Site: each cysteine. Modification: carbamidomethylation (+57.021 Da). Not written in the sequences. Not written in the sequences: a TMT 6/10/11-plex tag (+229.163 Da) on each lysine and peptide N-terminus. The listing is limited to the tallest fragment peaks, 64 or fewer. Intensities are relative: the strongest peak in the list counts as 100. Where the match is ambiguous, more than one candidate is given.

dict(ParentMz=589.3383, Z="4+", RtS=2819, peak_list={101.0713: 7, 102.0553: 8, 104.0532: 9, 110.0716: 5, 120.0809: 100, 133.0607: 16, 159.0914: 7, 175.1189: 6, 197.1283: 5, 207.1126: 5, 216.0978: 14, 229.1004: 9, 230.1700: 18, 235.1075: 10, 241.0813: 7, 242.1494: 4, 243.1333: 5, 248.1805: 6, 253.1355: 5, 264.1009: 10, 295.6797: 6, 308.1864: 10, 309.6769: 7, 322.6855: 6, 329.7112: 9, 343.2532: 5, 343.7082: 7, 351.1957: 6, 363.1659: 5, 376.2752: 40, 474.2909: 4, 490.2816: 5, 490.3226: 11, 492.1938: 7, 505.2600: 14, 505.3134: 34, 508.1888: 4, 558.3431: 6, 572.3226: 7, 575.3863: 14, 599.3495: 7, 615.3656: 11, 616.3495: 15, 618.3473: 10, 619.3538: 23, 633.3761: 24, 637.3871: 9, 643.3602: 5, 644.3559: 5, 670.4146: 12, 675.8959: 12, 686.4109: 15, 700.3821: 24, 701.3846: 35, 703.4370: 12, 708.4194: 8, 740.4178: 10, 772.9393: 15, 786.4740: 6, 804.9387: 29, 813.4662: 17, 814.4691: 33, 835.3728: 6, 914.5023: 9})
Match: M[+15.9949]QLFDKLEEIQEK [confident]
Mods: oxidation on M1
Chemical formula: C97[13C]12H179N20[15N]3O31S
Precursor mass error: +2.9 ppm
Cleavages seen: 9 of 12
Protein match: Small ribosomal subunit protein bS1 (DQK91_03295, A0A6P1ZKT8)
Taxon: Oceanidesulfovibrio marinus
Measured neutral mass: 2353.324 Da
Order not fixed by the main ion series: M1-Q2, F4-K6
Identified fragments: 376.2752 = y1, 505.3134 = y2, 633.3761 = y3, 505.2600 = b2, 618.3473 = b3, 619.3538 = b6^2+, 675.8959 = b7^2+, 740.4178 = b8^2+, 804.9387 = b9^2+, 615.3656 = y3-H2O, 616.3495 = y3-NH3, 308.1864 = y3-H2O^2+, 242.1494 = internal-QL, 243.1333 = internal-LE, 101.0713 = immonium Q, 102.0553 = immonium E, 104.0532 = immonium M, 120.0809 = immonium F, 230.1700 = cleaved tag

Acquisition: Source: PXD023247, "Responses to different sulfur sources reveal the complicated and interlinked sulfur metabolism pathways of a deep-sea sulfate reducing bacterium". The sample comes from Oceanidesulfovibrio marinus. Digested with trypsin. Spectra from Q Exactive Plus, fragmentation method HCD.